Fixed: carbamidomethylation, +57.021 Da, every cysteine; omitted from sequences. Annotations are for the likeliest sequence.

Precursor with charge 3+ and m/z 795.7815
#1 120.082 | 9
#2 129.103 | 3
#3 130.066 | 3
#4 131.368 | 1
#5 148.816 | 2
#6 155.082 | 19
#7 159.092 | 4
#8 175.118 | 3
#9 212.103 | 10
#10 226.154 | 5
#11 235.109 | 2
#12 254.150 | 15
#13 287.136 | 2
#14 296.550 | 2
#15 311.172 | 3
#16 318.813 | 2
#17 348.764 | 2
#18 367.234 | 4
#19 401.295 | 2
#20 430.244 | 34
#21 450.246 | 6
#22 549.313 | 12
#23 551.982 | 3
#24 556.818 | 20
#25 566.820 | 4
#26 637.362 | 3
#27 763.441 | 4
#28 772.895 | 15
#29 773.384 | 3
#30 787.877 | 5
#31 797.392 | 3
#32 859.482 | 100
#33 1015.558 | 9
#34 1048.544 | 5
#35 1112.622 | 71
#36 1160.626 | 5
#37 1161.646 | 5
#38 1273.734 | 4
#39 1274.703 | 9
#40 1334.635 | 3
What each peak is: y1 = 175.118 | y4 = 450.246 | y5 = 549.313 | y8 = 859.482 | y8^2+ = 430.244 | y10 = 1015.558 | y11 = 1112.622 | y11^2+ = 556.818 | b9 = 1160.626 | b10 = 1273.734 | b10^2+ = 637.362 | internal PG = 155.082 | internal PN = 212.103 | internal SF = 235.109 | internal PGV = 254.150 | internal AQS = 287.136 | internal VPN = 311.172 | internal LPGV = 367.234 | imm. F = 120.082 | imm. W = 159.092
Proposed peptide: LLKWWAQSFLPGVPNVVAGFR (90%)
PTMs: none
Matched intensity: 80%
Bonds covered: 7 of 20
Source protein: Decapping and exoribonuclease protein (DXO, O77932)
Taxon: Homo sapiens
Order not fixed by the main ion series: L1-F9, G12-V13, P14-V16, A18-F20

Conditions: The sample was prepared from Homo sapiens. The peptides result from digestion with trypsin. Fragmentation method: HCD.